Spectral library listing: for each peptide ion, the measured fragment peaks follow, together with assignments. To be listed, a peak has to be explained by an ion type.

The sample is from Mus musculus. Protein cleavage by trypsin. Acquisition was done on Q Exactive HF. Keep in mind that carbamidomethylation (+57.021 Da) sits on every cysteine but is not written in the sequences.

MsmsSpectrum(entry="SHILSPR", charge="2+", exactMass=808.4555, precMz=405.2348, msms=[(110.0715,0.194,"imm(H)"),(112.0870,0.031,"imm(R-17)"),(158.0921,0.063,"y1-17"),(175.1189,0.280,"y1"),(197.1031,0.164,"a2"),(201.1233,0.011,"int LS"),(207.0873,0.069,"b2-18"),(223.1553,0.068,"int HI-28"),(225.0980,1.000,"b2"),(251.1507,0.057,"int HI"),(255.1444,0.160,"y2-17"),(272.1714,0.070,"y2"),(320.1704,0.015,"b3-18"),(338.1821,0.184,"b3"),(342.1773,0.052,"y3-17"),(359.2030,0.102,"y3"),(361.7187,0.179,"y6^2"),(454.2772,0.066,"y4-18"),(472.2877,0.477,"y4"),(567.3627,0.015,"y5-18"),(585.3712,0.858,"y5")])
Reliability: 0.99

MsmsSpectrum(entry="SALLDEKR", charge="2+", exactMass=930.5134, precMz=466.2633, msms=[(102.0553,0.011,"imm(E)"),(112.0869,0.011,"imm(R-17)"),(131.0814,0.512,"a2"),(157.1334,0.073,"int AL-28"),(159.0761,0.474,"b2"),(175.1186,0.215,"y1"),(185.1280,0.037,"int AL"),(199.1801,0.199,"int LL-28"),(227.1749,0.064,"int LL"),(254.1487,0.012,"b3-18"),(272.1598,0.290,"b3"),(274.1446,0.023,"y4^2"),(303.2132,0.204,"y2"),(330.6866,0.146,"y5^2"),(342.2003,0.022,"int LLD"),(378.2225,0.010,"y6-18^2"),(385.2437,0.011,"b4"),(387.2284,0.426,"y6^2"),(422.7468,0.103,"y7^2"),(432.2553,0.220,"y3"),(530.2567,0.023,"y4-17"),(547.2823,0.710,"y4"),(642.3539,0.032,"y5-18"),(643.3448,0.025,"y5-17"),(660.3661,1.000,"y5"),(773.4500,0.516,"y6"),(844.4886,0.024,"y7")])
Reliability: 0.99

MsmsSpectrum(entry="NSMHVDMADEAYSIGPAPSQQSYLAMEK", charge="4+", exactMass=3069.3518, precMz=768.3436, msms=[(101.0713,0.100,"imm(Q)"),(102.0553,0.189,"imm(E)"),(104.0532,0.204,"imm(M)"),(110.0718,0.057,"imm(H)"),(129.1023,0.096,"y1-18"),(136.0754,1.000,"imm(Y)"),(147.1127,0.111,"y1"),(226.1184,0.195,"int GPA"),(258.1440,0.083,"y2-18"),(276.1551,0.177,"y2"),(313.1497,0.086,"int PSQ"),(316.1138,0.061,"int ADE"),(407.1963,0.084,"y3"),(441.2085,0.104,"int PSQQ"),(478.2332,0.232,"y4"),(501.1947,0.093,"b9^2"),(565.7142,0.326,"b10^2"),(569.2434,0.058,"b5"),(601.2323,0.101,"b11^2"),(632.3105,0.207,"y11-18^2"),(632.8000,0.108,"y11-17^2"),(641.3094,0.647,"y11^2"),(717.7748,0.079,"b13-17^2"),(725.3549,0.084,"y13^2"),(753.8649,0.222,"y14^2"),(754.3735,0.288,"y6"),(841.4078,0.316,"y7"),(886.3500,0.199,"b8"),(969.4672,0.154,"y8"),(1001.3763,0.230,"b9"),(1130.4233,0.188,"b10"),(1184.5558,0.064,"y10"),(1201.4592,0.453,"b11"),(1281.6129,0.251,"y11"),(1433.5345,0.069,"b13-18")])
Reliability: 0.99